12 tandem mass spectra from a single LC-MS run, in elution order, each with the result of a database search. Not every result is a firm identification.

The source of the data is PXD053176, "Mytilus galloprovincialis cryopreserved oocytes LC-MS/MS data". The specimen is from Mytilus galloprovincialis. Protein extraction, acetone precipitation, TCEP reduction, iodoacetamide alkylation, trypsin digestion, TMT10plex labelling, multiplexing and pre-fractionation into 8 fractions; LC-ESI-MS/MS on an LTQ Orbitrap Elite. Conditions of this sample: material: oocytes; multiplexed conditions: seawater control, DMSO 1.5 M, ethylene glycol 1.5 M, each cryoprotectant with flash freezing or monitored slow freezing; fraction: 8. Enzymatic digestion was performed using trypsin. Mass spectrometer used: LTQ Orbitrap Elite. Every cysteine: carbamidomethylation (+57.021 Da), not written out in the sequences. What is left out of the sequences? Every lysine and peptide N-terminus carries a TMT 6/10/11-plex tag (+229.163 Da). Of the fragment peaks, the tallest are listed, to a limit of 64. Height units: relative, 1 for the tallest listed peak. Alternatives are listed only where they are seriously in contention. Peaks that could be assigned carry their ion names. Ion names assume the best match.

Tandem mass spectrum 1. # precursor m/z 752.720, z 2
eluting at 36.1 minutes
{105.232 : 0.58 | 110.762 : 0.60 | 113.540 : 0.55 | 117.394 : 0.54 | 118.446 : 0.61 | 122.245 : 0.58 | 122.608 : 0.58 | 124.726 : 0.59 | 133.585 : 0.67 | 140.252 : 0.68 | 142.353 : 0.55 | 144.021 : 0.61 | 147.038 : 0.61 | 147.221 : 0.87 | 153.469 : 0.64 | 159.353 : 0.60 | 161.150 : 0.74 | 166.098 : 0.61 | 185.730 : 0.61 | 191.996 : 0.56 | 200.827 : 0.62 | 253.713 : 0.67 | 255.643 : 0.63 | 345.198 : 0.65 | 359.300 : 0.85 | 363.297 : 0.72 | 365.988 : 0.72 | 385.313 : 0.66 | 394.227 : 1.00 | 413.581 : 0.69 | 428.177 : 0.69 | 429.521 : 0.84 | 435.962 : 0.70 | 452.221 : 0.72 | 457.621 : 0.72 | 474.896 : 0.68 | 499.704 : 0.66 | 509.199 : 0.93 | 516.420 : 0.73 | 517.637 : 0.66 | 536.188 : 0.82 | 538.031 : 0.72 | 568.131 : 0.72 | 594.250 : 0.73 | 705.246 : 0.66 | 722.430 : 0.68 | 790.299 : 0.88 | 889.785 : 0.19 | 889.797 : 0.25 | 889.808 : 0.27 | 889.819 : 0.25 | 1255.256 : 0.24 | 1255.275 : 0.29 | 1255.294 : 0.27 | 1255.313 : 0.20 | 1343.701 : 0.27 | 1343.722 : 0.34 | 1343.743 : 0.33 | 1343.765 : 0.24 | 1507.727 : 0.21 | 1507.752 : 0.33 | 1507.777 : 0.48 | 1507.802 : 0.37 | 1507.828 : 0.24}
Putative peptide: unidentified

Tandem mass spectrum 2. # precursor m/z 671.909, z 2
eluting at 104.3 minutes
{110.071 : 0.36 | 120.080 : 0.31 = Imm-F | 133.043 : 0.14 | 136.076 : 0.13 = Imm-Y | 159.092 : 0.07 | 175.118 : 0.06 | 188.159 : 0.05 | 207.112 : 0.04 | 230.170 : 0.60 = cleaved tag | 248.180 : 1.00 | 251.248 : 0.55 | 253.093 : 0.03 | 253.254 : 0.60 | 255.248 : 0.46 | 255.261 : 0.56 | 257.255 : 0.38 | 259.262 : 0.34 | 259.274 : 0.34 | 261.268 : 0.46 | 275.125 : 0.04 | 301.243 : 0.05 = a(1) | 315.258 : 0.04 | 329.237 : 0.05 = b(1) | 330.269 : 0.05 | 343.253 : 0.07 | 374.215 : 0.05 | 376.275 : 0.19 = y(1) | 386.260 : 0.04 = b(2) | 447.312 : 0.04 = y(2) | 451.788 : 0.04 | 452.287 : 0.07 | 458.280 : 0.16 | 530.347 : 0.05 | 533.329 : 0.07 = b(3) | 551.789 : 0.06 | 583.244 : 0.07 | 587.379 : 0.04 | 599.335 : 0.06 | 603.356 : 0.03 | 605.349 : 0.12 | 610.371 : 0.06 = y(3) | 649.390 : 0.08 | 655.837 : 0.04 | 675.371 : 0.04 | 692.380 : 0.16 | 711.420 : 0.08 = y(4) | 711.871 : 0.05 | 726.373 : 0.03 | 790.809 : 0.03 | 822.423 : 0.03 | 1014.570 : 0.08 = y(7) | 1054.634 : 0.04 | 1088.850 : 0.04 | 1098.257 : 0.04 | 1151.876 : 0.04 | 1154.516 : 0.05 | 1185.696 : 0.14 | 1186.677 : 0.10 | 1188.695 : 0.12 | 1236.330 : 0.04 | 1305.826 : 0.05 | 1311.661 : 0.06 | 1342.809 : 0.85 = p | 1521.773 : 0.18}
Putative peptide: VGFVTYAK, probability 0.90
PTMs: only the fixed ones | Theoretical neutral mass: 1341.8062 Da | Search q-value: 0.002

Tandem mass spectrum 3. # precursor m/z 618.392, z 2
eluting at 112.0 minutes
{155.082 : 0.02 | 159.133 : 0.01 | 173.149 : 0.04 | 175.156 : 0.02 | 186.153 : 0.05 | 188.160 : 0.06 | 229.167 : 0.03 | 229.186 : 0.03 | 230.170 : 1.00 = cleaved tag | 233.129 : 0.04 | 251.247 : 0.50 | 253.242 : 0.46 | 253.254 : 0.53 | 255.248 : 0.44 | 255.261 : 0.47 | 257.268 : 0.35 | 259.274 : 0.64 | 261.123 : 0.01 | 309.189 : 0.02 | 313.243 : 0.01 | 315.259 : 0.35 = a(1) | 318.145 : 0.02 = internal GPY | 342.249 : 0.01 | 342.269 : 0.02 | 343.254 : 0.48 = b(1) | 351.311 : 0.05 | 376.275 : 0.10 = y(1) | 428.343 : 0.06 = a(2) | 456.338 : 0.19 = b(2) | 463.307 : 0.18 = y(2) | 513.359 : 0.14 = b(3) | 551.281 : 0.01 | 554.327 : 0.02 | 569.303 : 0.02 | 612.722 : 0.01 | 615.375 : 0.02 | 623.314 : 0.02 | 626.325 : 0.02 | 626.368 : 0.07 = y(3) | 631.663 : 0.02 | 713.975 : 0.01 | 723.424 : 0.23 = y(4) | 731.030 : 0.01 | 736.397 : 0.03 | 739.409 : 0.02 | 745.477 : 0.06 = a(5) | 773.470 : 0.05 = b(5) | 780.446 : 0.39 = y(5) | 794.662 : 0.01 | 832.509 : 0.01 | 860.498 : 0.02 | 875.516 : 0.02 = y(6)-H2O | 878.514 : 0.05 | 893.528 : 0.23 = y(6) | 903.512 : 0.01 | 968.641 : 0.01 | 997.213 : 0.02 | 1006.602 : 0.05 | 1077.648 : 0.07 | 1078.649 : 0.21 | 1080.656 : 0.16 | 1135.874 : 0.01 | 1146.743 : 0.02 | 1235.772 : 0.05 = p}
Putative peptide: LLGPYSK, probability 0.95
PTMs: only the fixed ones | Theoretical neutral mass: 1234.7691 Da | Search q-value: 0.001

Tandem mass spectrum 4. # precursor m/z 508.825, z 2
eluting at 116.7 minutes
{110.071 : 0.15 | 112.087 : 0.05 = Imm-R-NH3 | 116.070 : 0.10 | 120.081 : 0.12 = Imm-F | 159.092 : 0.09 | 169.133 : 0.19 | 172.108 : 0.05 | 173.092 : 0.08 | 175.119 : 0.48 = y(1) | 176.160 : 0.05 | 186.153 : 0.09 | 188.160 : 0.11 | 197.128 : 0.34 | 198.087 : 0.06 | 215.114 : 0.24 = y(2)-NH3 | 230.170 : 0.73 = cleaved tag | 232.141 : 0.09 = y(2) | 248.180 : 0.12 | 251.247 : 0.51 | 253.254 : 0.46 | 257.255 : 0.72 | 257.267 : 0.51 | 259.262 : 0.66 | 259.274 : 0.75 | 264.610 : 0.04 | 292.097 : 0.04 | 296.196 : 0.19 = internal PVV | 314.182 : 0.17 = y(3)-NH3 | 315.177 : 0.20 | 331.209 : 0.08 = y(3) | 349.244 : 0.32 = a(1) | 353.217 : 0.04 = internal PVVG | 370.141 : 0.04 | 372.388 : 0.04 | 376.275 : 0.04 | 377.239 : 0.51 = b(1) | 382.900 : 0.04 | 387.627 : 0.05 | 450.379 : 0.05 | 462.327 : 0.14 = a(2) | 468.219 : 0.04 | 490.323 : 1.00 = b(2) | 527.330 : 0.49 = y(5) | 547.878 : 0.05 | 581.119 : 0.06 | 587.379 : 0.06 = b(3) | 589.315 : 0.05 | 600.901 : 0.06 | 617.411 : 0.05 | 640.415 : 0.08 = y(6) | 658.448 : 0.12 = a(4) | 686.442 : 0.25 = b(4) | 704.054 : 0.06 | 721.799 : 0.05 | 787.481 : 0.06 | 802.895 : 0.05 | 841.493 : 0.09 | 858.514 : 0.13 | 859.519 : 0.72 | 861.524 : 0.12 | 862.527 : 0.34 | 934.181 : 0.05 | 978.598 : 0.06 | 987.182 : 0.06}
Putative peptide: FIPVVGR, probability 0.85
PTMs: only the fixed ones | Theoretical neutral mass: 1015.6381 Da | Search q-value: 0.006

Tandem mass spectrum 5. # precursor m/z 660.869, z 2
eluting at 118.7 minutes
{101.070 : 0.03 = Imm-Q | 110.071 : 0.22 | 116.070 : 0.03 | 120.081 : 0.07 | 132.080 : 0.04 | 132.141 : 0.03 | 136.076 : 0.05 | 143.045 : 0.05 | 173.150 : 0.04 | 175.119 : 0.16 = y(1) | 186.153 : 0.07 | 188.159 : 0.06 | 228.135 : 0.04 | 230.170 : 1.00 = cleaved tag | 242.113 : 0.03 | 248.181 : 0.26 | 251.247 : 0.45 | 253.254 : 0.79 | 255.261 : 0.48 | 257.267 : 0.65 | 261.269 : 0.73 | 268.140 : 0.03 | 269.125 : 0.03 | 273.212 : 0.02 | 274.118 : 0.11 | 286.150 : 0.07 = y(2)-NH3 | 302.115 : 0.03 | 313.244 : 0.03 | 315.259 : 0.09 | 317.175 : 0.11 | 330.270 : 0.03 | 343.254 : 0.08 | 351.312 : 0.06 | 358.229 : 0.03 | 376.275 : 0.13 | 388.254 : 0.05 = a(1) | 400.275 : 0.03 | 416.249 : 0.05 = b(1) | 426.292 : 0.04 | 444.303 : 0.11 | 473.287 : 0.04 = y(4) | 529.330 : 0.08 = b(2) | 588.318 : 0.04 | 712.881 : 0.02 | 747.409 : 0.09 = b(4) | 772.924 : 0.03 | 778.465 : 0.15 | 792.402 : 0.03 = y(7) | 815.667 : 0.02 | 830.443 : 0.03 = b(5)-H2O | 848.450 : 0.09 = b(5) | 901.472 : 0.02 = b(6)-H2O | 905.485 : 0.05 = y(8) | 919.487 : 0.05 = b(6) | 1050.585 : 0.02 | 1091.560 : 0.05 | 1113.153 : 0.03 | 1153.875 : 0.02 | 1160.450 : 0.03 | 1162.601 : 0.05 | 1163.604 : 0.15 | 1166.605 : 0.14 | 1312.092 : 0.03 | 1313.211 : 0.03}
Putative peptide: WLMSTAVQR, probability 0.85
PTMs: only the fixed ones | Theoretical neutral mass: 1319.7223 Da | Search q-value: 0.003

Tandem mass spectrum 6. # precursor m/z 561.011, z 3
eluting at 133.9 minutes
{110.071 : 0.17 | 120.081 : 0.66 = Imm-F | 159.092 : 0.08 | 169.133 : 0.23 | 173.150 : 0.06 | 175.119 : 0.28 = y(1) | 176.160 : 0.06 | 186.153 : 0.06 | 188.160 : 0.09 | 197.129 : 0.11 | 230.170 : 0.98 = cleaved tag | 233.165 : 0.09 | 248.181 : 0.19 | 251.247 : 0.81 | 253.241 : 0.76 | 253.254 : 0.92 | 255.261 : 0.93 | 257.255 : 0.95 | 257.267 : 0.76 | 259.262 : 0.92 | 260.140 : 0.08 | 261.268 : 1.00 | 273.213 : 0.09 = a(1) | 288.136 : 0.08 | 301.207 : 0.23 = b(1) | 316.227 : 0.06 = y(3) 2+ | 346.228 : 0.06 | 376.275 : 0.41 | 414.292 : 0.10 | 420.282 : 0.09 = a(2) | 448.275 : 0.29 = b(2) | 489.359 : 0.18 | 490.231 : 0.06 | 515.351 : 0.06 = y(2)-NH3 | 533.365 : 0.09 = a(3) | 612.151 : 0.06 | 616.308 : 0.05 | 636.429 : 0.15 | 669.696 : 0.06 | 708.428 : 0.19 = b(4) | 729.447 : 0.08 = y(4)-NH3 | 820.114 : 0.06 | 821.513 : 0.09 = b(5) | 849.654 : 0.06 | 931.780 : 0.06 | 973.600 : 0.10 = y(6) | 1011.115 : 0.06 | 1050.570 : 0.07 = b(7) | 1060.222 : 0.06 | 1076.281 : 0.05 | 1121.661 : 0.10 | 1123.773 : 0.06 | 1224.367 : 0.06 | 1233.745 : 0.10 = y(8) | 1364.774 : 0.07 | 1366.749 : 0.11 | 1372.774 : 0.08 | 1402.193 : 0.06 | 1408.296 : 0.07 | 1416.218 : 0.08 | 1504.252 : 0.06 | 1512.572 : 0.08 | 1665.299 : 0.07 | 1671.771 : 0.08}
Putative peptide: AFLFLNDVKR, probability 0.75

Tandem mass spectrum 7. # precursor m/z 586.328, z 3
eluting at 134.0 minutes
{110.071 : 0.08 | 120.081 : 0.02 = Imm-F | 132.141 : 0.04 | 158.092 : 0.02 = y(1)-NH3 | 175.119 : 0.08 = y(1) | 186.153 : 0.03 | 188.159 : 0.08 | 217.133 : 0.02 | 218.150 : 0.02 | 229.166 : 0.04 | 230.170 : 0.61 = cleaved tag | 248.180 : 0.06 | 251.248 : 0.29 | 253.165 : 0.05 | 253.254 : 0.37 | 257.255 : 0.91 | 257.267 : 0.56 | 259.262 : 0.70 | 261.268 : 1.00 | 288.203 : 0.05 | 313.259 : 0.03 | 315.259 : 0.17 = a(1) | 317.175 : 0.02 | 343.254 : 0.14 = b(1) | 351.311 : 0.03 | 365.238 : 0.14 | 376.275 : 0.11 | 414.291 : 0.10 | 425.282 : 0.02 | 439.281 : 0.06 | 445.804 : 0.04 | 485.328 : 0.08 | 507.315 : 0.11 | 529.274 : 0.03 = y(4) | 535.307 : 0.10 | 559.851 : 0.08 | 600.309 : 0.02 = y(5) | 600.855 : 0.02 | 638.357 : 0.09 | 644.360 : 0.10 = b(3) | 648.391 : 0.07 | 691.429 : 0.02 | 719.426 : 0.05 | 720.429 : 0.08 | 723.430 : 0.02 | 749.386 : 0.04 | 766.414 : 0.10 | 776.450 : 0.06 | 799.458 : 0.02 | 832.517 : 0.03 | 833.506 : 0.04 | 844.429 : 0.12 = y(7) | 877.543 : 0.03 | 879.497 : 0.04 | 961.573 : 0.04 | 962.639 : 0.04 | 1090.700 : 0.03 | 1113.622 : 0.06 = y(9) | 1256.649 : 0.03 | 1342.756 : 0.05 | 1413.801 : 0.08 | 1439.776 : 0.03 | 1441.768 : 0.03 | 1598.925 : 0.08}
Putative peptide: IWDIRPFAPQER, probability 0.65

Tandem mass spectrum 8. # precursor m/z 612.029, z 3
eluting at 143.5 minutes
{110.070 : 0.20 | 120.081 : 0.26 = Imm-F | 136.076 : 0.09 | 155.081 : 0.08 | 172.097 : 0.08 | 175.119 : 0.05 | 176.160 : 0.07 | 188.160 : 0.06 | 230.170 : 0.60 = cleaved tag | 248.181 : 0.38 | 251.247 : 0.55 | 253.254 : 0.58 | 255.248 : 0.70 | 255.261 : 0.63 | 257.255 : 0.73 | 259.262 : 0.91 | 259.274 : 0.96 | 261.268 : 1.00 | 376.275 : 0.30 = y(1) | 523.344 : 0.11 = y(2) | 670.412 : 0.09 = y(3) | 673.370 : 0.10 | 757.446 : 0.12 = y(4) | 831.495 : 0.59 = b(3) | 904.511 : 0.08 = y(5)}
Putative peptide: KEDVFSFFK, probability 0.98
PTMs: only the fixed ones | Theoretical neutral mass: 1833.0645 Da | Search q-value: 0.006

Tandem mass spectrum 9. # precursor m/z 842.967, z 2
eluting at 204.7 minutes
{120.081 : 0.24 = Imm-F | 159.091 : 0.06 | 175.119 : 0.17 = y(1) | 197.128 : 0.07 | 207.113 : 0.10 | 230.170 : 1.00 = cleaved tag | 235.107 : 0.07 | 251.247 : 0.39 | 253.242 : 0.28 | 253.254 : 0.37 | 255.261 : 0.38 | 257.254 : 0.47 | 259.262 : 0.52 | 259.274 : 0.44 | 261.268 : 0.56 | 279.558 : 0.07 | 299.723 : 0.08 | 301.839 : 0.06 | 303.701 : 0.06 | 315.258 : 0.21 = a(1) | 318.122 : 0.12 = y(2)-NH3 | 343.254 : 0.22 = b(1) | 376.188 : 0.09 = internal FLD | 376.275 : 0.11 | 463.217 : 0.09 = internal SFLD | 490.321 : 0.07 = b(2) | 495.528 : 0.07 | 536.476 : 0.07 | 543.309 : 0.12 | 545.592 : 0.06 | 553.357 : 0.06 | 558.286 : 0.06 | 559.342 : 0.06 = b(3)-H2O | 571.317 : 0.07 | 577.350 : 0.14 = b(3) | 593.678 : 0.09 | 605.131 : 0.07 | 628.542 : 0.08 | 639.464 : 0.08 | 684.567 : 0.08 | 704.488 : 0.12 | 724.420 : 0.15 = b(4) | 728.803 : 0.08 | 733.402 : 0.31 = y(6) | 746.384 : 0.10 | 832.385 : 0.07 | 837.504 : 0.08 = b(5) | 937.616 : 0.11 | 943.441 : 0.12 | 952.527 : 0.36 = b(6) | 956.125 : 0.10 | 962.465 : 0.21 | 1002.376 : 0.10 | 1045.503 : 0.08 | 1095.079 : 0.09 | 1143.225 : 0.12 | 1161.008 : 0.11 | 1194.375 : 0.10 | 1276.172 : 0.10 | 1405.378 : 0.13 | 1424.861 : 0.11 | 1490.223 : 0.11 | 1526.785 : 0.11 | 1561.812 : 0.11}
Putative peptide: IFSFLDVVSLCR, probability 0.85
PTMs: only the fixed ones | Theoretical neutral mass: 1683.9221 Da | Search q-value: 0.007

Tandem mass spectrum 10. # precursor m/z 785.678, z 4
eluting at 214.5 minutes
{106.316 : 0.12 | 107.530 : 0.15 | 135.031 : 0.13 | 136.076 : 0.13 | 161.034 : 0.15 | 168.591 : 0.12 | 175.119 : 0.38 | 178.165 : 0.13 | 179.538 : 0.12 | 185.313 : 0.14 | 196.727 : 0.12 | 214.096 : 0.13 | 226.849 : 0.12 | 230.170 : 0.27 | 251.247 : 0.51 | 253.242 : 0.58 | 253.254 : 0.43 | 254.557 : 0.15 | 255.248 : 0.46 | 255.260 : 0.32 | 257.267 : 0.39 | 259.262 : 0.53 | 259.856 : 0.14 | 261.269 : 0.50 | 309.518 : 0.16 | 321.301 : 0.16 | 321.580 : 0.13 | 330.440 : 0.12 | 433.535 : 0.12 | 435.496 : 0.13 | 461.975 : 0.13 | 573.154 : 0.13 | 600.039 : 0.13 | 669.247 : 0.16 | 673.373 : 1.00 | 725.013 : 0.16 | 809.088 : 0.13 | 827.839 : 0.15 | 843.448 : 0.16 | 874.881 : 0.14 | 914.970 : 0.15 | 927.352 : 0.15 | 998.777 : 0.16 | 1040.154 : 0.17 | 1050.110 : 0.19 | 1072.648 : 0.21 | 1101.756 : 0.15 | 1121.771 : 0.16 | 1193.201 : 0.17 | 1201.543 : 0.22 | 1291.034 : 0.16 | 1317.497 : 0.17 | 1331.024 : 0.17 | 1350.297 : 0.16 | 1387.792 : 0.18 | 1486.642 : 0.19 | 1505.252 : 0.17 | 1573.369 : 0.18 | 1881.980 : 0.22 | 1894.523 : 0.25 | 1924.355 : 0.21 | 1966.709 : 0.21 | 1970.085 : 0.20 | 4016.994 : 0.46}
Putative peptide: unknown

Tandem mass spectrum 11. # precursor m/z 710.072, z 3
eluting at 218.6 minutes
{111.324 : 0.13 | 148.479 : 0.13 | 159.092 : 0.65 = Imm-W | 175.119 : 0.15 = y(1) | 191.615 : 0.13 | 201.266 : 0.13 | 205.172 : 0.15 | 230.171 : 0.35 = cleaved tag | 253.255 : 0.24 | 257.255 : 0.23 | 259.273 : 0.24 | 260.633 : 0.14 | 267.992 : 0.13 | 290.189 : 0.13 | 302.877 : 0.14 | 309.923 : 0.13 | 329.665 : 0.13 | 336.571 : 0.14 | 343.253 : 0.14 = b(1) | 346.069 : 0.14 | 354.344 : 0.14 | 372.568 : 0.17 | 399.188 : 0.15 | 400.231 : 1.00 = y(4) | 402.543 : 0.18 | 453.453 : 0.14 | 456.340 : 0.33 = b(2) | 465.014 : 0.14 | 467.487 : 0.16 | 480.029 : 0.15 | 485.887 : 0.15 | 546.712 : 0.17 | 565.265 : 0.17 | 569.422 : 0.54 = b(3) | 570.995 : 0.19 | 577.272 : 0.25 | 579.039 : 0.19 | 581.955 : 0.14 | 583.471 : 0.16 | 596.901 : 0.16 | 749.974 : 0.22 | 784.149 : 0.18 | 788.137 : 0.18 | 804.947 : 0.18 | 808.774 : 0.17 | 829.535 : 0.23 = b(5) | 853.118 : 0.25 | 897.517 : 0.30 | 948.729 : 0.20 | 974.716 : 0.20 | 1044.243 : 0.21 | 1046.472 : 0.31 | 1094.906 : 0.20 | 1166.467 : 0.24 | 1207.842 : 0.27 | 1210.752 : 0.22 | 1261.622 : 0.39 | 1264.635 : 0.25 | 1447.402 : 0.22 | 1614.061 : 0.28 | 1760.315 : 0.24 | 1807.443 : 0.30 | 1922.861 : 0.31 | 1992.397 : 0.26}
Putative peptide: LLLPYWADIVLSDPGAR, probability 0.65

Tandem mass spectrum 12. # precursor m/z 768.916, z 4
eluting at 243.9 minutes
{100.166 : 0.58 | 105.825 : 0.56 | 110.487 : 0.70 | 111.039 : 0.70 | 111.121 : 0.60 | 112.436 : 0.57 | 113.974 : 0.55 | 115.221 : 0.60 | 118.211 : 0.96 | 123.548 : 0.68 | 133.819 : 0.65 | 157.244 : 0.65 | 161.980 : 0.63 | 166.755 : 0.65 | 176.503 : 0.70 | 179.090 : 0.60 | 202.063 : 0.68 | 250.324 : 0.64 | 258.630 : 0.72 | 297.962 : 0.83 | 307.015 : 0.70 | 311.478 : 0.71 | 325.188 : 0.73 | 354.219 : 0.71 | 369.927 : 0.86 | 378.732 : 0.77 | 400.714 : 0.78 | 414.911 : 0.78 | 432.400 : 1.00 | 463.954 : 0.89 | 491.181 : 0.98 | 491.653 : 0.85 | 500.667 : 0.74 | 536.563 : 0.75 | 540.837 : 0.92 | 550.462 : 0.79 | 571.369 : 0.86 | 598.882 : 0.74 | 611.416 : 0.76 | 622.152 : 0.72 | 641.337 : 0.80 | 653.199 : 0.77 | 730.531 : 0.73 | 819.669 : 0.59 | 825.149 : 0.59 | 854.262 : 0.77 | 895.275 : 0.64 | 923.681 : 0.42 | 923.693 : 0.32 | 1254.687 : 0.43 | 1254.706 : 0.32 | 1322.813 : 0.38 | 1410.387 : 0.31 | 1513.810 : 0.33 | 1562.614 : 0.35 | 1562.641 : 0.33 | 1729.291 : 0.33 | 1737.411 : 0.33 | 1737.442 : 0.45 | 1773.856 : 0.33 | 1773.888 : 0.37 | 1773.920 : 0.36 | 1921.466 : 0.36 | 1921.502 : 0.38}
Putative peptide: unassigned